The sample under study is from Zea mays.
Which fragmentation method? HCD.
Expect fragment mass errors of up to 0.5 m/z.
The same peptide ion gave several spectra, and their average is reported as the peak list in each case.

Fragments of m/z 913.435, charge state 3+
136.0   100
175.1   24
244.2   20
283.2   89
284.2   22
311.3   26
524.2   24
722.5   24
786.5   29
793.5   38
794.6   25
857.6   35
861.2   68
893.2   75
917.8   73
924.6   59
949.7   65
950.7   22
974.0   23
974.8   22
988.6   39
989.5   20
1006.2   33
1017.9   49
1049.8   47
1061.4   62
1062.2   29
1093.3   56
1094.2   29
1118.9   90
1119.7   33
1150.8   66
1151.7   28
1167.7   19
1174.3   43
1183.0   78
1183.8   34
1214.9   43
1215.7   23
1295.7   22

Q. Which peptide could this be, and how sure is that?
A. {"FYQDSSILGRPDSNGIMAYVTTM(ox)R": "confident, 98%"}

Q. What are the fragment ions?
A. 175.1 [y1] | 524.2 [y4] | 786.5 [y6] | 857.6 [y7] | 988.6 [y8] | 893.2 [y16(2+)] | 949.7 [y17(2+)] | 1006.2 [y18(2+)] | 1049.8 [y19(2+)] | 1093.3 [y20(2+)] | 1150.8 [y21(2+)] | 1214.9 [y22(2+)] | 311.3 [b2] | 1167.7 [b10] | 283.2 [a2] | 136.0 [imm(Y)] | 989.5 [y8 iso1]

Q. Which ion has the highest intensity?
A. The ion observed at m/z 136.0 is imm(Y). It represents the immonium ion of tyrosine.

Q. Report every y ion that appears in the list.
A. y1, y4, y6, y7, y8, y16, y17, y18, y19, y20, y21 and y22.